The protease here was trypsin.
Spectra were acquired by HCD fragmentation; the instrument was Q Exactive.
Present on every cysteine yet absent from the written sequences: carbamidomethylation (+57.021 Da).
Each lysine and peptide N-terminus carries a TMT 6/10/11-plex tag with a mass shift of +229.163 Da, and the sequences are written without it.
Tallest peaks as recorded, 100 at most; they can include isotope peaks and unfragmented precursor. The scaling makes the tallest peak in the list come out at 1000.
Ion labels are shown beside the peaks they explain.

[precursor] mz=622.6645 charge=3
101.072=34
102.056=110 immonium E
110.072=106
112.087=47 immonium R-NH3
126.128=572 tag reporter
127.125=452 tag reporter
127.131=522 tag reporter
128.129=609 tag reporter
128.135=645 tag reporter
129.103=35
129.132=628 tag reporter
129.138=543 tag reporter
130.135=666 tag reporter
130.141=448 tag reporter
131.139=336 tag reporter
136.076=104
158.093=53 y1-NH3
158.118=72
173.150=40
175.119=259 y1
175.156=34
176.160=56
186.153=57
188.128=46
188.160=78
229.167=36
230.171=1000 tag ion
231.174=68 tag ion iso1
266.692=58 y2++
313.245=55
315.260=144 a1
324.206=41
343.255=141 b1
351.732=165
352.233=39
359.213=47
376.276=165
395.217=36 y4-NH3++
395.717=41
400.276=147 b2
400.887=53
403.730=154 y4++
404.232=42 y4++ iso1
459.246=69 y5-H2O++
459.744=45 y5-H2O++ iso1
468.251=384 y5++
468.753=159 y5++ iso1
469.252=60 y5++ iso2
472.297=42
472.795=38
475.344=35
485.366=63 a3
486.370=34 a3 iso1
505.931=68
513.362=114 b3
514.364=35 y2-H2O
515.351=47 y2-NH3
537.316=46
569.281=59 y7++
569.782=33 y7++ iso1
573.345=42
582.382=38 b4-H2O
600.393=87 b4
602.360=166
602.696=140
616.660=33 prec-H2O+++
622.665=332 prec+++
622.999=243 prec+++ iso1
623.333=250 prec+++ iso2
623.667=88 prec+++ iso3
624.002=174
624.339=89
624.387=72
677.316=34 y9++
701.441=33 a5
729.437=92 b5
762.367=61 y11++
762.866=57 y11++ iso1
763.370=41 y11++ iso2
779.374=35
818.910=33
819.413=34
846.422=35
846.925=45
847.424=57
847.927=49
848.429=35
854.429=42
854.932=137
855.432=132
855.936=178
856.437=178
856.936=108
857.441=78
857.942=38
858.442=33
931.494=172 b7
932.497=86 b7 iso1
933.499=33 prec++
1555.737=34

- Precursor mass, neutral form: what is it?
  It is 1864.972 Da, since (m/z − 1.00728) × 3 gives that value.

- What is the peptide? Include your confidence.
  LGLSESDENCKR
Assignment confidence: 99%

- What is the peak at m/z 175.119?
  mz=175.119; ion=y1; description=the last residue (R), charge 1+

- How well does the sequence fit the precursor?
  Error -0.1 ppm vs. calculated m/z 622.6646.